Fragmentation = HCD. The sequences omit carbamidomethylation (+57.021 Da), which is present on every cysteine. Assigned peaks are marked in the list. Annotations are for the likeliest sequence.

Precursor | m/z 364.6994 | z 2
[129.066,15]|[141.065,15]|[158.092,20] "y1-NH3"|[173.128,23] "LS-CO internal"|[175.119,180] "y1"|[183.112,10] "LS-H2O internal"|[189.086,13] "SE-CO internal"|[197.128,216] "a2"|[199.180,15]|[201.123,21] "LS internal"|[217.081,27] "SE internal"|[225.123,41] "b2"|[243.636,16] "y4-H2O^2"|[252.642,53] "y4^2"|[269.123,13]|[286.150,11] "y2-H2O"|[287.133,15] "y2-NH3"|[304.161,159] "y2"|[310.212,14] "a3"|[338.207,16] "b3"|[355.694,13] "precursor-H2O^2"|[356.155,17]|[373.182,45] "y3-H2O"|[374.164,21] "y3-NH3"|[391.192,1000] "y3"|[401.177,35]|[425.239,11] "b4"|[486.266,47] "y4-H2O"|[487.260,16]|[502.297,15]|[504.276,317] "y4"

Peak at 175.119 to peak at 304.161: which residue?
Observed 129.042, residue mass 129.043, matched to glutamate (E).

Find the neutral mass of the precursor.
It comes to 727.384 Da, via (m/z − 1.00728) × 2.

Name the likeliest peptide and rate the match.
[Gln->pyro-Glu]-QLLSER (95%)

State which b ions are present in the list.
b2, b3 and b4.